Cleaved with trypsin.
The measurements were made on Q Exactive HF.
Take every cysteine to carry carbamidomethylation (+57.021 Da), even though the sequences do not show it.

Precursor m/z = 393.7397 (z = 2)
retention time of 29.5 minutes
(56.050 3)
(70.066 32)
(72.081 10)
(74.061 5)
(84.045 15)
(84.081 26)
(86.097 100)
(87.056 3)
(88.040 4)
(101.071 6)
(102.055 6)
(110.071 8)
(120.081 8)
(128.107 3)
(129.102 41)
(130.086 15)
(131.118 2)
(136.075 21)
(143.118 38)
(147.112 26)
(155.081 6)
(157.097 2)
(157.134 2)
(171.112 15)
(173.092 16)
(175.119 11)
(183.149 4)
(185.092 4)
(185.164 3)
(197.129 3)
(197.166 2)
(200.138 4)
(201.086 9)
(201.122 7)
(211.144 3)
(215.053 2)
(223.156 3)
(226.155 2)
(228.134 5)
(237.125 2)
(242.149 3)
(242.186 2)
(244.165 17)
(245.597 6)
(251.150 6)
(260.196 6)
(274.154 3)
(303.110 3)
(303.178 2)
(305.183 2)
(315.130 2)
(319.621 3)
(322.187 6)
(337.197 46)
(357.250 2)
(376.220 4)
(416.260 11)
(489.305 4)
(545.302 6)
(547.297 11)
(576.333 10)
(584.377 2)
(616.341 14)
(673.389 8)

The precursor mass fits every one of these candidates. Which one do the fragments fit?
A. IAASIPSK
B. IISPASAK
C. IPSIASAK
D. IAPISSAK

Option C: IPSIASAK. Looking at matched b and y ions, we get 3 for A, 5 for B, 8 for C and 4 for D.

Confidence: 0.99
Identified fragments: imm L/I (86.10); y7^2 (337.20); y1-H2O (129.10); imm P (70.07); y1 (147.11); imm K-NH3 (84.08); y1-NH3 (130.09); y6 (576.33); y7 (673.39); y2-NH3 (201.12); y5 (489.31); y4 (376.22); a2 (183.15); y2-H2O (200.14); b2 (211.14); y3 (305.18)